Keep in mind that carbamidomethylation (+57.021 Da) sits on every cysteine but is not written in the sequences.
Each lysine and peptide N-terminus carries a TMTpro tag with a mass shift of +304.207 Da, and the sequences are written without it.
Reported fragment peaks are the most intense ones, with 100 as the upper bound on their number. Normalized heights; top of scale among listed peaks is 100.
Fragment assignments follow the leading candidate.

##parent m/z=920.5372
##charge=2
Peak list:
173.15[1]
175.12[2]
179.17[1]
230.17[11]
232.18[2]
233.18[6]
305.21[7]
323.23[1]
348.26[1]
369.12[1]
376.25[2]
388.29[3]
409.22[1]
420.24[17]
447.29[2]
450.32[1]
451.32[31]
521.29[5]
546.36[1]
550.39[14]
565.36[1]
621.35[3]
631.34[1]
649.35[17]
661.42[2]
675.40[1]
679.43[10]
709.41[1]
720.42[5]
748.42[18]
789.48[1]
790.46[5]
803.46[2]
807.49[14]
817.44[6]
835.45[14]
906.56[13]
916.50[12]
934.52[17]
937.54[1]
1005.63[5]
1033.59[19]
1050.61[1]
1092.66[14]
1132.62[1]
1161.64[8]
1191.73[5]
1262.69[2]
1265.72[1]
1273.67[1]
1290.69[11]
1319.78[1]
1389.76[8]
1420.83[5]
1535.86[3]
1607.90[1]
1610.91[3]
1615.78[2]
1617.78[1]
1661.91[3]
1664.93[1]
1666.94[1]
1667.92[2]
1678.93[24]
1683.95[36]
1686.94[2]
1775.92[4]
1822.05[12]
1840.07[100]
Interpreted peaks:
y1	451.32
y2	550.39
y3	679.43
y4	807.49
y5	906.56
y6	1005.63
y7	1092.66
y8	1191.73
y9	1319.78
y10	1420.83
b1	420.24
b2	521.29
b3	649.35
b4	748.42
b5	835.45
b6	934.52
b7	1033.59
b8	1161.64
b9	1290.69
b10	1389.76
y3-H2O	661.42
y4-H2O	789.48
y4-NH3	790.46
b3-H2O	631.34
b5-H2O	817.44
b6-H2O	916.50
b9-NH3	1273.67
a3	621.35
a4	720.42
a9	1262.69
precursor	1840.07
intact tag	305.21
Potential peptides:
1. DTQVSVVQEVK - 0.99
Modifications: only the fixed ones | Molecular formula: C68[13C]14H140N16[15N]4O26 | Calculated mass: 1839.0599 Da | Cleavages seen: 10 of 10 | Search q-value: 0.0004 | Source protein: Kinectin isoform X1 (KTN1, A0A9F2NVD8) | Residues: 856-866 | Measured neutral mass: 1839.060 Da | Order taken from the database: none

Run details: organism=Python bivittatus. Sample conditions: material: heart ventricle tissue; mixed: pooled feeding timepoints (TMT multiplex). The digestion used trypsin. For these measurements the instrument was Q Exactive HF-X. Peaks come from MaxQuant's processed lists, in which most multiply charged fragments are given as 1+.